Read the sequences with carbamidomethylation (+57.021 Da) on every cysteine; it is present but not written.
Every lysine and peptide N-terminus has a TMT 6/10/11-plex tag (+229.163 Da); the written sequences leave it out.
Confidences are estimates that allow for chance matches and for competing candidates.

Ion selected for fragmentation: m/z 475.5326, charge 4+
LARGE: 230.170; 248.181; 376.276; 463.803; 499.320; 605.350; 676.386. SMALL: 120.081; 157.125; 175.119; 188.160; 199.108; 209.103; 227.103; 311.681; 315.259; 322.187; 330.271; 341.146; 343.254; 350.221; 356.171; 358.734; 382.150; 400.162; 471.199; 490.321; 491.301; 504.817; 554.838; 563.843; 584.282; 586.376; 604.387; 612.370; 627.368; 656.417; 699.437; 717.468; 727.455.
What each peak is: 376.276 [y1], 358.734 [y4^2], 463.803 [y6^2], 499.320 [y7^2], 563.843 [y8^2], 612.370 [y9^2], 343.254 [b1], 490.321 [b2], 605.350 [b3], 676.386 [b4], 699.437 [y4-NH3], 350.221 [y4-NH3^2], 554.838 [y8-H2O^2], 315.259 [a1], 199.108 [internal-PE-CO], 227.103 [internal-PE], 120.081 [Imm-F], 230.170 [tag ion]
Interpretation: LFDAPEAPLPSRK (99%)
PTMs: only the fixed ones; Protein: Serine/threonine-protein kinase mTOR (MTOR, P42345); Residues: 1121-1133; Species: Homo sapiens

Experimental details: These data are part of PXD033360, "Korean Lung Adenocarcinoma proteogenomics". The specimen is from Homo sapiens. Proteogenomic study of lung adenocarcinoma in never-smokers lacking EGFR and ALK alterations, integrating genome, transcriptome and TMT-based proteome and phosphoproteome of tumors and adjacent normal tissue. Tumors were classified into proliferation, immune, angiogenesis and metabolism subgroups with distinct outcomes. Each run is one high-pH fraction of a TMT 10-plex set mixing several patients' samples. Sample conditions: material: lung tissue; clinical group: never-smoker lung adenocarcinoma without EGFR or ALK alteration; extract: tryptic peptides, high-pH reversed-phase fraction, global proteome; fraction: 11. Proteolysis: trypsin. The instrument was Q Exactive, and the fragmentation method was HCD.